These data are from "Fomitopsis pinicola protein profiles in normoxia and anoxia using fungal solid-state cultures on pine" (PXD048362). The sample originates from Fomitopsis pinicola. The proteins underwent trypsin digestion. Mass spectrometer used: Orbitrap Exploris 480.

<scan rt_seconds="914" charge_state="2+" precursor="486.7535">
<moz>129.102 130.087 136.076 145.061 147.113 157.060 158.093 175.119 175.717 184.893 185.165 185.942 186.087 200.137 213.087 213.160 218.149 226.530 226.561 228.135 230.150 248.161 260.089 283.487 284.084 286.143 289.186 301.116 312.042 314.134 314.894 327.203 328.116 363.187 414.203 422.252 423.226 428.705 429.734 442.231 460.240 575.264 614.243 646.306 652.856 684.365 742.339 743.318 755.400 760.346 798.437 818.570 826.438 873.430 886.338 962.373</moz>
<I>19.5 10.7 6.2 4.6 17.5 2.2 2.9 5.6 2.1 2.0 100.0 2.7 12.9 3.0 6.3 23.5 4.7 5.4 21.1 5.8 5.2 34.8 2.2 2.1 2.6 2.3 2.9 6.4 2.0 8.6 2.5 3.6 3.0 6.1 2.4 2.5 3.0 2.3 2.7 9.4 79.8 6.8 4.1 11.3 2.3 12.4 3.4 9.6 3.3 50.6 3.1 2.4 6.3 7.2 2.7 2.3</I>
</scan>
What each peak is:
m/z 147.113: y1
m/z 248.161: y2
m/z 363.187: y3
m/z 460.240: y4
m/z 575.264: y5
m/z 646.306: y6
m/z 760.346: y7
m/z 873.430: y8
m/z 213.160: b2
m/z 327.203: b3
m/z 129.102: y1-H2O
m/z 130.087: y1-NH3
m/z 230.150: y2-H2O
m/z 442.231: y4-H2O
m/z 742.339: y7-H2O
m/z 743.318: y7-NH3
m/z 428.705: y8-NH3 2+
m/z 185.165: a2
m/z 158.093: internal-NA-CO
m/z 186.087: internal-NA
m/z 213.087: internal-DP
m/z 228.135: internal-IN
m/z 301.116: internal-NAD
m/z 314.134: internal-PDT
m/z 328.116: internal-DPD
Peptide call: VINADPDTK [almost certain, 99%]
Formula: C41H69N11O16; Monoisotopic mass: 971.4924 Da; Explained intensity: 78%; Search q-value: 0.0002; From protein: Alpha-1,4 glucan phosphorylase (FOMPIDRAFT_1124792, S8FLU7); Location: 667-675; Order not shown by the fragments: none